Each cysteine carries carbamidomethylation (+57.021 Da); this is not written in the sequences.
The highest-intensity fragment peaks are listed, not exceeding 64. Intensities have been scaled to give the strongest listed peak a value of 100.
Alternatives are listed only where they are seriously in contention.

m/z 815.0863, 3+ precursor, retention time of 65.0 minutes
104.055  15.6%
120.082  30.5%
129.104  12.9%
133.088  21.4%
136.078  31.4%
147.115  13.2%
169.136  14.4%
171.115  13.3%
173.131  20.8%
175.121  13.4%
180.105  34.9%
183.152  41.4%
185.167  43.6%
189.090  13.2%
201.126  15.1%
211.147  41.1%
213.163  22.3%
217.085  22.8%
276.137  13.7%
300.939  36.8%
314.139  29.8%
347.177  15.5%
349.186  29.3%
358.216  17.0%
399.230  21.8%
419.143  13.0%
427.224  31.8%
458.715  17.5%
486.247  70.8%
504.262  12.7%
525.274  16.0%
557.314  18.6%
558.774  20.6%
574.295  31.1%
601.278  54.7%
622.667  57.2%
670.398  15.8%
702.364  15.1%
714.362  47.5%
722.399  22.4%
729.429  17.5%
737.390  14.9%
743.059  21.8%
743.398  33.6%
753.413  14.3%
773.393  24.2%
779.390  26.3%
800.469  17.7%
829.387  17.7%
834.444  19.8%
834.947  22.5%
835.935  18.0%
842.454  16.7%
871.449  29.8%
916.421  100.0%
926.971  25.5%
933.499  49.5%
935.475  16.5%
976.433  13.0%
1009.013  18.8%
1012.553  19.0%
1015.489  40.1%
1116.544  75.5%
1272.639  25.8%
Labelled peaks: 175.12 is y1, 349.19 is y3, 486.25 is y4, 601.28 is y5, 714.36 is y6, 829.39 is y7, 916.42 is y8, 458.72 is y8++, 1015.49 is y9, 1116.54 is y10, 558.77 is y10++, 1272.64 is y12, 779.39 is y15++, 835.94 is y16++, 871.45 is y17++, 935.48 is y18++, 1009.01 is y19++, 743.06 is y21+++, 217.09 is b2, 314.14 is b3, 427.22 is b4, 574.30 is b5, 773.39 is b7, 926.97 is y18-NH3++, 189.09 is a2, 399.23 is a4, 171.12 is IG internal, 173.13 is VT-CO internal, 183.15 is PL-CO internal, 201.13 is VT internal, 211.15 is PL internal, 276.14 is FQ internal, 347.18 is FQA internal, 358.22 is PLF internal, 557.31 is PLFQA internal, 670.40 is PLFQAI internal, 120.08 is imm(F), 743.40 is y21+++ isotope
Proposed peptides:
  TDPLFQAIGDLGVTVSDLN(+0.98)HSSR (near certain, 99%)
Mods: deamidation on N19 | Formula: C105H167N29O38 | Monoisotopic mass: 2442.2027 Da | Intensity explained: 66%

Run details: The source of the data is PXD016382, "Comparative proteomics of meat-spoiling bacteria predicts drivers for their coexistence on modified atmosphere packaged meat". The sample: material: bacterial cells; medium: meat simulation medium; time: exponential growth phase. The sample was digested using trypsin. Measured on Q Exactive HF-X (HCD).